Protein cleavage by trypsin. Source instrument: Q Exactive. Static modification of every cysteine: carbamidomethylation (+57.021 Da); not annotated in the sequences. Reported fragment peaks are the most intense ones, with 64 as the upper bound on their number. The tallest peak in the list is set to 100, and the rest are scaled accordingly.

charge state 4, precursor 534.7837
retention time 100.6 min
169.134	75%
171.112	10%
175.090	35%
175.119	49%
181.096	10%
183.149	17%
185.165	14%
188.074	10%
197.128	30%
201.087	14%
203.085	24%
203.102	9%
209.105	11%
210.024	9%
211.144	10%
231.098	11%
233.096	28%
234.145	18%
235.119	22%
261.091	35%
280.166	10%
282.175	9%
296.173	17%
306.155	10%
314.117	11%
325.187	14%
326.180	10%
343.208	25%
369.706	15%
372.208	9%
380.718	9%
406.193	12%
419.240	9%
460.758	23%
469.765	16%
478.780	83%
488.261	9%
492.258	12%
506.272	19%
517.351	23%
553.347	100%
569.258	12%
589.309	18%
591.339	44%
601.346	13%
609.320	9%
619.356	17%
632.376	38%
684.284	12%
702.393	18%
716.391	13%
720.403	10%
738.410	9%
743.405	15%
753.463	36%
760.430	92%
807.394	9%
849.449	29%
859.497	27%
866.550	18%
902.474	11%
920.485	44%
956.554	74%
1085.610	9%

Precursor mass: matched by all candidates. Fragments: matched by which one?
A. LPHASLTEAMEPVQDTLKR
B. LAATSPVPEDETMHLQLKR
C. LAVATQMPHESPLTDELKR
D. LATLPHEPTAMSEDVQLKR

A, that is, LPHASLTEAMEPVQDTLKR. Counting the matched b and y ions gives 16 for A, 1 for B, 1 for C and 1 for D.

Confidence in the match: very high, 99%
Ions assigned:
ion	m/z
y1	175.119
y4	517.351
y5	632.376
y6	760.430
y6(2+)	380.718
y7	859.497
y8	956.554
y8(2+)	478.780
y9	1085.610
b2	211.144
b4	419.240
b5	506.272
b6	619.356
b7	720.403
b8	849.449
b9	920.485
y6-NH3	743.405
y6-NH3(2+)	372.208
b5-H2O	488.261
b6-H2O	601.346
b7-H2O	702.393
b9-H2O	902.474
a2	183.149
int. PV-CO	169.134
int. AM-CO	175.090
int. PV	197.128
int. EA	201.087
int. AM	203.085
int. TE-CO	203.102
int. HA	209.105
int. TE	231.098
int. ME-CO	233.096
int. PH	235.119
int. ME	261.091
int. PHA	306.155
int. PVQ	325.187